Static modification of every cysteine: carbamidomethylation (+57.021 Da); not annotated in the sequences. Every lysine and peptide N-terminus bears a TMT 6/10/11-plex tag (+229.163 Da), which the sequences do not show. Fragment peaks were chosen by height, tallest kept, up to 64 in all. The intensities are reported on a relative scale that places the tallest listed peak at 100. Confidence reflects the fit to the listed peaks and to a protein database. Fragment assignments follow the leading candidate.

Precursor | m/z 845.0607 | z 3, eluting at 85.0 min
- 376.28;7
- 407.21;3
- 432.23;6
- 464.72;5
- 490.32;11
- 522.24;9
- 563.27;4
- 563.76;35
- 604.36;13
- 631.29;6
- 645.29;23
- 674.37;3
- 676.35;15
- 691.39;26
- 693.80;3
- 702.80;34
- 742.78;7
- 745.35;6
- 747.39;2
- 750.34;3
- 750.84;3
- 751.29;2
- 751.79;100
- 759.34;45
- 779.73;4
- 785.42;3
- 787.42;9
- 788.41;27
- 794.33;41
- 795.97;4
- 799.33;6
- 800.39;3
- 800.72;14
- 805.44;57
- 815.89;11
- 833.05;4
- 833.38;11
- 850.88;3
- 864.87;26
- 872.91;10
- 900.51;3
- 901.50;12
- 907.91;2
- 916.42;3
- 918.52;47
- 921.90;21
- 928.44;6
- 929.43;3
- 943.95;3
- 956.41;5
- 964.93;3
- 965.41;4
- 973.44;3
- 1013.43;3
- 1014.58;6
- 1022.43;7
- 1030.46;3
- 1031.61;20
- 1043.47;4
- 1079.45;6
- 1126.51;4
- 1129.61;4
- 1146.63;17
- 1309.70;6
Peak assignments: 376.28 y1, 490.32 y2, 604.36 y3, 691.39 y4, 805.44 y5, 918.52 y6, 1031.61 y7, 1146.63 y8, 1309.70 y9, 432.23 b2, 563.27 b3, 676.35 b4, 407.21 b5²⁺, 928.44 b6, 464.72 b6²⁺, 1043.47 b7, 522.24 b7²⁺, 751.79 b10²⁺, 864.87 b12²⁺, 921.90 b13²⁺, 965.41 b14²⁺, 1022.43 b15²⁺, 1079.45 b16²⁺, 674.37 y4-NH3, 787.42 y5-H2O, 788.41 y5-NH3, 900.51 y6-H2O, 901.50 y6-NH3, 1014.58 y7-NH3, 1129.61 y8-NH3, 1126.51 b8-H3PO4, 563.76 b8-H3PO4²⁺, 645.29 b9-H3PO4²⁺, 702.80 b10-H3PO4²⁺, 742.78 b10-H2O²⁺, 759.34 b11-H3PO4²⁺, 799.33 b11-H2O²⁺, 815.89 b12-H3PO4²⁺, 872.91 b13-H3PO4²⁺, 916.42 b14-H3PO4²⁺, 956.41 b14-H2O²⁺, 973.44 b15-H3PO4²⁺, 1013.43 b15-H2O²⁺, 1030.46 b16-H3PO4²⁺
First choice: SDMIHDDT[Phospho]YDIINSNNK
Posterior probability: 99%
Modified residues: phosphorylation on T8
Explained intensity: 84%
Backbone bonds with an ion: 15 of 16
Order not fixed by the main ion series: S1-D2

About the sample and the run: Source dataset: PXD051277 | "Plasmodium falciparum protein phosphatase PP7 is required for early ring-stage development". The sample was taken from Plasmodium falciparum 3D7. Sample conditions: strain: 3D7 DiCre PP7-HA:loxP; material: schizonts (saponin-lysed parasite pellet); medium: RPMI 1640 with Albumax II in human erythrocytes; extract: SMOAC phosphopeptide enrichment, basic reversed-phase fractionation; tmt channels: vehicle (DMSO) vs rapamycin-induced PP7 disruption, 5 each; fraction: fraction 4. Cleavage enzyme: trypsin. The instrument was Orbitrap Eclipse, and the fragmentation method was CID.